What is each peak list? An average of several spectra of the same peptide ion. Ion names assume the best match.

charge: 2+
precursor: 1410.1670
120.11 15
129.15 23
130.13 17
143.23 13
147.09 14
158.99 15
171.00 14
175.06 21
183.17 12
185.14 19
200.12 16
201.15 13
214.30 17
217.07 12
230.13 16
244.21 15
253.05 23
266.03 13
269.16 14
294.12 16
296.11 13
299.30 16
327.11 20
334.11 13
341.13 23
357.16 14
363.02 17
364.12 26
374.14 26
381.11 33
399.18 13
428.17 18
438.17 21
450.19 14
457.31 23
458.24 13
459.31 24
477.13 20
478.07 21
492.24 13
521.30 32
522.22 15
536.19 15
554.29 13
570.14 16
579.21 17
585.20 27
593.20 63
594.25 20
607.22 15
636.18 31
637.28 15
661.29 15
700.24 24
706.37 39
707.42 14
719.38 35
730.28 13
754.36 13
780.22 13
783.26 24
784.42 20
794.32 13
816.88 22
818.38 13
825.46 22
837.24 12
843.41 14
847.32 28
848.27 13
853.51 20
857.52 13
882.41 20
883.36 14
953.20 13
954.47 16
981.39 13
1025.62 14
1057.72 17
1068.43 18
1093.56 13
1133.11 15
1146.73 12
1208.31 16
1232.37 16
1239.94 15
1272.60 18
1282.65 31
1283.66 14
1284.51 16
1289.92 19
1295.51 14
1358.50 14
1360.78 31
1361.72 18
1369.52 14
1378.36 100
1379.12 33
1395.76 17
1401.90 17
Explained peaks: 147.09 = y1; 294.12 = y2; 381.11 = y3; 438.17 = y4; 585.20 = y5; 700.24 = y6; 847.32 = y7; 1360.78 = y23²⁺; 341.13 = b3; 593.20 = b5; 706.37 = b6; 853.51 = b7; 954.47 = b8; 1068.43 = b9; 1282.65 = b11; 1395.76 = b12; 364.12 = y3-NH3; 185.14 = a2; 450.19 = a4; 825.46 = a7; 120.11 = F immonium; 594.25 = b5 13C; 707.42 = b6 13C; 848.27 = y7 13C; 1283.66 = b11 13C
Sequences that fit: {"VLQHDLFTNDVIYSEVVFDM[Oxidation]GSM[Oxidation]K": "almost certain"}
Calculated mass: 2818.3194 Da; Bond coverage: 16 of 23; Order not shown by the fragments: L2-Q3, H4-D5, D10-V11, Y13-V17

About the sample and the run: Organism of origin: Zea mays. Fragmentation used: HCD. Fragment m/z values are accurate only to about 0.5.